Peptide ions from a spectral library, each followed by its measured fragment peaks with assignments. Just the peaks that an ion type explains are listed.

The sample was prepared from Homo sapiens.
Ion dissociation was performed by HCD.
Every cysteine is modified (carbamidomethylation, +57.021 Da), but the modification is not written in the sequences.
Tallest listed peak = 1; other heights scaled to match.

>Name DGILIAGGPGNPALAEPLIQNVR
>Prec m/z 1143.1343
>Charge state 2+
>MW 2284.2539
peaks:
peak 175.119 / 0.14 (y1)
peak 227.175 / 0.11 (internal IL)
peak 258.145 / 0.14 (a3)
peak 269.125 / 0.18 (internal PGN)
peak 286.140 / 1.00 (b3)
peak 326.144 / 0.08 (internal GPGN)
peak 399.222 / 0.36 (b4)
peak 516.290 / 0.17 (y4)
peak 839.509 / 0.47 (y7)
peak 968.549 / 0.29 (y8)
peak 1039.588 / 0.38 (y9)
peak 1152.670 / 0.10 (y10)
peak 1153.677 / 0.10 (y10 isotope)
peak 1320.762 / 0.77 (y12)
peak 1588.882 / 0.33 (y15)
peak 1645.909 / 0.10 (y16)
peak 1702.933 / 0.27 (y17)
peak 1773.958 / 0.23 (y18)
//
Conf.: 99%

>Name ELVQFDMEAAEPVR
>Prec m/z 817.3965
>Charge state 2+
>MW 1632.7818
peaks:
peak 120.081 / 0.41 (F immonium)
peak 169.134 / 0.06 (internal PV-CO)
peak 175.119 / 0.42 (y1)
peak 197.128 / 0.20 (internal PV)
peak 213.159 / 0.07 (internal LV)
peak 215.139 / 0.73 (a2)
peak 225.123 / 0.26 (b2-H2O)
peak 228.134 / 0.34 (internal VQ)
peak 243.134 / 0.72 (b2)
peak 324.192 / 0.21 (b3-H2O)
peak 342.202 / 0.18 (b3)
peak 354.214 / 0.19 (y3-NH3)
peak 371.240 / 0.61 (y3)
peak 391.162 / 0.10 (internal QFD)
peak 500.285 / 0.13 (y4)
peak 571.321 / 0.12 (y5)
peak 624.341 / 0.07 (y6-H2O)
peak 642.357 / 0.42 (y6)
peak 771.401 / 0.28 (y7)
peak 902.437 / 0.64 (y8)
peak 1017.464 / 0.79 (y9)
peak 1164.532 / 1.00 (y10)
peak 1275.572 / 0.18 (y11-NH3)
peak 1292.589 / 0.55 (y11)
peak 1391.667 / 0.16 (y12)
//
Conf.: 99%

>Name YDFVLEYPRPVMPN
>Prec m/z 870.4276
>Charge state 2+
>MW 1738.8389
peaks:
peak 120.081 / 1.00 (F immonium)
peak 133.061 / 0.05 (y1)
peak 136.076 / 0.32 (Y immonium)
peak 169.133 / 0.04 (internal PV-CO)
peak 185.165 / 0.06 (internal VL-CO)
peak 197.128 / 0.06 (internal PV)
peak 213.087 / 0.11 (y2-NH3)
peak 213.160 / 0.05 (internal VL)
peak 215.139 / 0.04 (internal LE-CO)
peak 219.149 / 0.20 (internal FV-CO)
peak 230.113 / 0.66 (y2)
peak 235.108 / 0.14 (internal DF-CO)
peak 243.134 / 0.09 (internal LE)
peak 247.144 / 0.10 (internal FV)
peak 251.103 / 0.11 (a2)
peak 254.161 / 0.07 (internal PR)
peak 263.102 / 0.12 (internal DF)
peak 279.097 / 0.65 (b2)
peak 328.169 / 0.04 (internal PVM)
peak 342.202 / 0.03 (internal VLE)
peak 361.154 / 0.08 (y3)
peak 362.171 / 0.13 (internal DFV)
peak 398.170 / 0.04 (a3)
peak 406.197 / 0.04 (internal LEY)
peak 417.223 / 0.04 (internal YPR)
peak 426.165 / 0.43 (b3)
peak 475.257 / 0.05 (internal DFVL)
peak 497.240 / 0.11 (a4)
peak 525.231 / 0.06 (b4)
peak 557.275 / 0.05 (y5)
peak 581.322 / 0.03 (internal PRPVM)
peak 713.377 / 0.04 (y6)
peak 793.401 / 0.11 (y7-NH3)
peak 810.428 / 0.50 (y7)
peak 956.469 / 0.08 (y8-NH3)
peak 973.491 / 0.35 (y8)
peak 1084.527 / 0.04 (y9-H2O)
peak 1085.505 / 0.09 (y9-NH3)
peak 1102.532 / 0.31 (y9)
peak 1198.591 / 0.13 (y10-NH3)
peak 1215.615 / 0.37 (y10)
peak 1314.682 / 0.07 (y11)
peak 1315.697 / 0.09 (y11 isotope)
peak 1351.706 / 0.06 (a11)
peak 1379.707 / 0.03 (b11)
peak 1482.744 / 0.14 (a12)
peak 1483.744 / 0.15 (a12 isotope)
peak 1510.739 / 0.05 (b12)
peak 1511.748 / 0.07 (b12 isotope)
//
Conf.: 99%

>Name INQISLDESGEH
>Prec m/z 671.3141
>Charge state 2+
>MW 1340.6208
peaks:
peak 110.071 / 0.03 (H immonium)
peak 156.076 / 0.20 (y1)
peak 211.106 / 0.05 (b2-NH3)
peak 228.133 / 0.32 (b2)
peak 243.108 / 0.21 (internal NQ)
peak 328.195 / 0.03 (a3)
peak 339.164 / 0.11 (b3-NH3)
peak 342.138 / 0.12 (y3)
peak 356.191 / 0.57 (b3)
peak 429.171 / 0.17 (y4)
peak 469.273 / 0.05 (b4)
peak 548.748 / 0.16 (y10-H2O++)
peak 558.215 / 0.13 (y5)
peak 673.234 / 0.25 (y6)
peak 786.320 / 0.16 (y7)
peak 855.343 / 0.06 (y8-H2O)
peak 873.356 / 1.00 (y8)
peak 986.442 / 0.39 (y9)
peak 1097.474 / 0.14 (y10-NH3)
//
Conf.: 99%

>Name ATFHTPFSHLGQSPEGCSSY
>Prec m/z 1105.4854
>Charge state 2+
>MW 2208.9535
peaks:
peak 110.071 / 0.76 (H immonium)
peak 120.081 / 0.38 (F immonium)
peak 133.043 / 0.07 (C(cam) immonium)
peak 136.076 / 0.07 (Y immonium)
peak 145.097 / 0.06 (a2)
peak 173.092 / 0.07 (b2)
peak 175.071 / 0.09 (internal SS)
peak 182.081 / 0.13 (y1)
peak 185.092 / 0.06 (internal SP)
peak 199.108 / 0.06 (internal TP)
peak 211.119 / 0.06 (internal HT-CO)
peak 218.059 / 0.13 (internal GC)
peak 221.103 / 0.06 (internal HT-H2O)
peak 227.102 / 0.20 (internal PE)
peak 239.114 / 0.51 (internal HT)
peak 248.070 / 0.08 (internal CS)
peak 257.139 / 0.18 (internal FH-CO)
peak 269.113 / 0.11 (y2)
peak 284.124 / 0.25 (internal PEG)
peak 285.135 / 0.24 (internal FH)
peak 302.149 / 0.10 (b3-H2O)
peak 305.091 / 0.09 (internal GCS)
peak 314.135 / 0.11 (internal SPE)
peak 335.101 / 0.06 (internal CSS)
peak 356.144 / 0.14 (y3)
peak 368.173 / 0.08 (internal TFH-H2O)
peak 386.182 / 0.29 (internal TFH)
peak 429.224 / 0.54 (a4)
peak 439.208 / 0.07 (b4-H2O)
peak 444.154 / 0.24 (internal PEGC)
peak 457.218 / 0.63 (b4)
peak 469.218 / 0.18 (internal PFSH)
peak 516.174 / 0.08 (y4)
peak 530.271 / 0.25 (a5)
peak 531.185 / 0.16 (internal PEGCS)
peak 540.256 / 0.35 (b5-H2O)
peak 558.266 / 1.00 (b5)
peak 573.195 / 0.09 (y5)
peak 582.302 / 0.20 (internal PFSHL)
peak 618.218 / 0.09 (internal PEGCSS)
peak 639.324 / 0.09 (internal PFSHLG)
peak 781.281 / 0.09 (y7-H2O)
peak 799.291 / 0.80 (y7)
peak 802.388 / 0.12 (b7)
peak 871.408 / 0.08 (b8-H2O)
peak 886.324 / 0.26 (y8)
peak 889.416 / 0.07 (b8)
peak 998.482 / 0.09 (a9)
peak 1008.467 / 0.16 (b9-H2O)
peak 1026.477 / 0.19 (b9)
peak 1071.400 / 0.06 (y10)
peak 1111.571 / 0.11 (a10)
peak 1121.557 / 0.09 (b10-H2O)
peak 1139.564 / 0.20 (b10)
peak 1196.582 / 0.09 (b11)
peak 1306.636 / 0.10 (b12-H2O)
peak 1307.621 / 0.06 (b12-NH3)
peak 1324.640 / 0.22 (b12)
peak 1393.661 / 0.25 (b13-H2O)
peak 1408.580 / 0.09 (y13)
peak 1411.676 / 0.14 (b13)
peak 1652.695 / 0.32 (y15)
peak 1753.737 / 0.08 (y16)
//
Conf.: 99%

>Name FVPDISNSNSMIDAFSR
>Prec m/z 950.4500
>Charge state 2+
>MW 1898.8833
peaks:
peak 120.081 / 0.52 (F immonium)
peak 175.119 / 0.12 (y1)
peak 185.093 / 0.08 (internal PD-CO)
peak 213.088 / 1.00 (internal PD)
peak 219.150 / 0.53 (a2)
peak 247.145 / 0.35 (b2)
peak 262.152 / 0.56 (y2)
peak 326.171 / 0.66 (internal PDI)
peak 409.221 / 0.51 (y3)
peak 413.206 / 0.25 (internal PDIS)
peak 480.257 / 0.64 (y4)
peak 527.247 / 0.06 (internal PDISN)
peak 544.312 / 0.07 (a5)
peak 572.312 / 0.28 (b5)
peak 595.285 / 0.84 (y5)
peak 708.368 / 0.50 (y6)
peak 818.879 / 0.11 (y15-NH3++)
peak 827.386 / 0.69 (y15++)
peak 839.415 / 0.39 (y7)
peak 926.441 / 0.37 (y8)
peak 1040.490 / 0.33 (y9)
peak 1127.513 / 0.39 (y10)
peak 1174.517 / 0.21 (b11-H2O)
peak 1241.573 / 0.55 (y11)
peak 1328.595 / 0.92 (y12)
peak 1653.757 / 0.29 (y15)
//
Conf.: 99%